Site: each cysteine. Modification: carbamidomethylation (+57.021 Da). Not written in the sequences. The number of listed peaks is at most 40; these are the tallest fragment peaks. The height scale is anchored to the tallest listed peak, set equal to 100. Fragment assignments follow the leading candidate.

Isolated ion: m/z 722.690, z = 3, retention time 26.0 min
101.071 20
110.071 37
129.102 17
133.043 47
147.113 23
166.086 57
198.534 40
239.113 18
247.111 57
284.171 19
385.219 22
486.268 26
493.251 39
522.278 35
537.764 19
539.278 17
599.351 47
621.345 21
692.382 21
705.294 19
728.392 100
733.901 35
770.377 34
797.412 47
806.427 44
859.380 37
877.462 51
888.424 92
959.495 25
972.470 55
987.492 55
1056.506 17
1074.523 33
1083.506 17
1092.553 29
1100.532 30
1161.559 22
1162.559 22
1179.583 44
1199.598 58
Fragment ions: 147.113 y1 | 284.171 y2 | 385.219 y3 | 522.278 y4 | 621.345 y5 | 692.382 y6 | 806.427 y7 | 877.462 y8 | 1092.553 y10 | 1179.583 y11 | 486.268 b4 | 599.351 b5 | 728.392 b6 | 888.424 b7 | 987.492 b8 | 1074.523 b9 | 537.764 b9^2+ | 1161.559 b10 | 129.102 y1-18 | 1162.559 y11-17 | 1056.506 b9-18 | 959.495 a8 | 239.113 int HT | 101.071 imm(Q) | 110.071 imm(H) | 133.043 imm(C(cam))
Peptide call: RVTELECVSSQANAVHTHK
Conf.: 90%
Mods: only the fixed ones | Elemental formula: C89H148N30O31S | Calculated monoisotopic mass: 2165.0647 Da | Intensity explained: 63% | Bonds covered: 15 of 18 | Precursor neutral mass: 2165.048 Da

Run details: Species of origin: Homo sapiens. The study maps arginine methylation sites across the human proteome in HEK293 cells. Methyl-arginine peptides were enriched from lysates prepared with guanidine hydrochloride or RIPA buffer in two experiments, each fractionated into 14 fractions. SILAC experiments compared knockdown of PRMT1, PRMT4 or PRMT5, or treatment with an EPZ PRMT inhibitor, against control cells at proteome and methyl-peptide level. The digestion used trypsin. Peptide fragmentation: HCD.